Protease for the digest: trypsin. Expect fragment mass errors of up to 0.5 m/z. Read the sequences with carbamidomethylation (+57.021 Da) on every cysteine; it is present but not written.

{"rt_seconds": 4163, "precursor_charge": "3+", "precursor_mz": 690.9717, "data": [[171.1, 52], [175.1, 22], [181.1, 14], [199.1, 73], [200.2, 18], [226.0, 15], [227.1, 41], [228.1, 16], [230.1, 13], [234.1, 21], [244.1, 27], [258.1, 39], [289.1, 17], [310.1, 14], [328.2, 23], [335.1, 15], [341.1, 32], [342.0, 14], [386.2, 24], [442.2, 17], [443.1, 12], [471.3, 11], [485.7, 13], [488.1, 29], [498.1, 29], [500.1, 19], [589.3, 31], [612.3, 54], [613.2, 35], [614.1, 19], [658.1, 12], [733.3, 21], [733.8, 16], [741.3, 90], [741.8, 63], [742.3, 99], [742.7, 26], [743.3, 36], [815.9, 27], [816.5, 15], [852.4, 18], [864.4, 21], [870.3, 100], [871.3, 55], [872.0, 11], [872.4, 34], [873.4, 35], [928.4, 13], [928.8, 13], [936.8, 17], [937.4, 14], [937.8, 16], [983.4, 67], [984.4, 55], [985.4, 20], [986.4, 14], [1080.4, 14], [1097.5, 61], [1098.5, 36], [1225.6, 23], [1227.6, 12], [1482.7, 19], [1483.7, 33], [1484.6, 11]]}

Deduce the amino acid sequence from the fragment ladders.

From precursor m/z 690.9717 and charge 3+, the neutral mass comes to 2069.893 Da.

y series, reading in from the C-terminus, initial value water plus a proton (19.018):
y1 175.1: +156.1 = R
y2 335.1: +160.0 = C(+57.02)
y3 498.1: +163.0 = Y
y4 612.3: +114.2 = N
y5 741.3: +129.0 = E
y6 870.3: +129.0 = E
y7 983.4: +113.1 = L/I
y8 1097.5: +114.1 = N
y9 1225.6: +128.1 = K/Q
y11 1482.7: +257.1 = maybe A + W, or C(+57.02) + P, or E + K/Q, or R + T; order not shown
Between the last y ion and the whole peptide (MH+): 588.2 = residues not identified by this step

The b-ion series, read from the N-terminus, with a start of 1.007 (one proton):
b2 199.1: +198.1 = maybe P + T, or V + V; order not shown
b3 328.2: +129.1 = E
b4 442.2: +114.0 = N
b5 589.3: +147.1 = F

What the steps support is {198.1}ENF{257.1}(K/Q)NLEENYCR; they leave the rest open. I and L are not distinguished.

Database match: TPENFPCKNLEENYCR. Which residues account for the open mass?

Gap 198.1 -> TP (198.100)
Gap 257.1 -> PC(cam) (257.083)
Its calculated mass is 2069.894 Da, and the precursor gives 2069.893.

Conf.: firm
Identified fragments: 171.1 -> a2 | 175.1 -> y1 | 181.1 -> b2-H2O | 199.1 -> b2 | 310.1 -> b3-H2O | 328.2 -> b3 | 335.1 -> y2 | 442.2 -> b4 | 488.1 -> b8²⁺ | 498.1 -> y3 | 589.3 -> b5 | 612.3 -> y4 | 733.3 -> y11-NH3²⁺ or y11-H2O²⁺ | 741.3 -> y5 | 742.3 -> y11²⁺ | 852.4 -> y6-H2O | 870.3 -> y6 | 871.3 -> y6 isotope | 936.8 -> y14²⁺ | 983.4 -> y7 | 1080.4 -> y8-NH3 | 1097.5 -> y8 | 1098.5 -> y8 isotope | 1225.6 -> y9 | 1482.7 -> y11